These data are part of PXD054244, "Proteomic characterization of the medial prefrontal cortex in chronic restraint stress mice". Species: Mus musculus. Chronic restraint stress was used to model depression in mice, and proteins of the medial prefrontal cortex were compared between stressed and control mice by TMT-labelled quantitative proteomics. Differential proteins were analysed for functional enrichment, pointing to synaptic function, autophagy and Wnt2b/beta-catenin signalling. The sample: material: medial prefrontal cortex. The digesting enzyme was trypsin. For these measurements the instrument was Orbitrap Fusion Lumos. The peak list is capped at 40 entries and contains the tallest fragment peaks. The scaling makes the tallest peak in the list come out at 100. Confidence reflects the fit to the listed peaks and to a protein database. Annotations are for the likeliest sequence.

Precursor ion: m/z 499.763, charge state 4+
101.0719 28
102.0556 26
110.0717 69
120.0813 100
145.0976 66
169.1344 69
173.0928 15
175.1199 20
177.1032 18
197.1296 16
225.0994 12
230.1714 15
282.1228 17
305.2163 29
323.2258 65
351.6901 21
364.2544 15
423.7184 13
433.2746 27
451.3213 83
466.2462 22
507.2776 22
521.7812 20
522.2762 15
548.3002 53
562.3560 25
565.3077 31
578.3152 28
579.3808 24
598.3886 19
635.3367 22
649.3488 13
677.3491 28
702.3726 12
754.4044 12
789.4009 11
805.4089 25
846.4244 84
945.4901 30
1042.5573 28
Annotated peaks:
* 101.0719 = Imm-Q
* 110.0717 = Imm-H
* 120.0813 = Imm-F
* 175.1199 = y1
* 282.1228 = internal GSH
* 305.2163 = intact tag
* 351.6901 = y5++
* 423.7184 = y7++
* 466.2462 = y3
* 521.7812 = y9++
* 565.3077 = y4
* 702.3726 = y5
* 789.4009 = y6
* 846.4244 = y7
* 945.4901 = y8
* 1042.5573 = y9
Candidate peptides:
- [+304.2071]-TASDAGFPVGSHVQYR: 0.99
Modified residues: a TMTpro tag on the N-terminus
Theoretical neutral mass: 1995.0135 Da
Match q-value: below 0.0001
Protein's organism: Mus musculus
Neutral mass: 1995.023 Da